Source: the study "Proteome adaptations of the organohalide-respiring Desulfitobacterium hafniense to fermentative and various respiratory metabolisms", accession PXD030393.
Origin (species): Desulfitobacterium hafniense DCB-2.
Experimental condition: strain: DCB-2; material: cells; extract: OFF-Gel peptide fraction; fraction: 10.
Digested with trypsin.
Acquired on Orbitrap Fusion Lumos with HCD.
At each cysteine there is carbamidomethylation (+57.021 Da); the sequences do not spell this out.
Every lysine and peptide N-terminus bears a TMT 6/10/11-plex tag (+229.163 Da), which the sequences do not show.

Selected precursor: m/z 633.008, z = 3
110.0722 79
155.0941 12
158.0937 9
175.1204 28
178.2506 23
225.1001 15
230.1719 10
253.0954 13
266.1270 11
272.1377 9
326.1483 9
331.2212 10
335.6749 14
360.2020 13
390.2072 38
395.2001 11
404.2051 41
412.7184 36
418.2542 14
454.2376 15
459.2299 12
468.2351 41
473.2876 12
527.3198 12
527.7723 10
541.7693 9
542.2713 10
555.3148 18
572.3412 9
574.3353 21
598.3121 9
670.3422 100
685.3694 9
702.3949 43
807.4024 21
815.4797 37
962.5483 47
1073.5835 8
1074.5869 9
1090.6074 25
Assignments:
| m/z | ion |
|---|---|
| 175.12 | y1 |
| 360.20 | y3 |
| 473.29 | y4 |
| 574.34 | y5 |
| 702.39 | y6 |
| 815.48 | y7 |
| 962.55 | y8 |
| 1090.61 | y9 |
| 331.22 | b1 |
| 418.25 | b2 |
| 555.31 | b3 |
| 670.34 | b4 |
| 335.67 | b4^2 |
| 807.40 | b5 |
| 404.21 | b5^2 |
| 468.24 | b6^2 |
| 541.77 | b7^2 |
| 598.31 | b8^2 |
| 158.09 | y1-17 |
| 272.14 | y2-17 |
| 685.37 | y6-17 |
| 1073.58 | y9-17 |
| 395.20 | b5-18^2 |
| 459.23 | b6-18^2 |
| 527.32 | a3 |
| 225.10 | int SH |
| 253.10 | int HD |
| 266.13 | int HQ |
| 110.07 | imm H |
| 230.17 | cleaved tag |
| 542.27 | b7^2 isotope |
| 1074.59 | y9-17 isotope |
Likeliest peptide: TSHDHQFIQTIANR [0.99]
Mods: only the fixed ones
Theoretical neutral mass: 1895.9805 Da
Cleavages seen: 12 of 13
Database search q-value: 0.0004
Protein match: ABC transporter related (Dhaf_1560, B8FP85)
Residues: 515-528
Organism: Desulfitobacterium hafniense
Observed mass: 1896.002 Da
Order taken from the database: A12-N13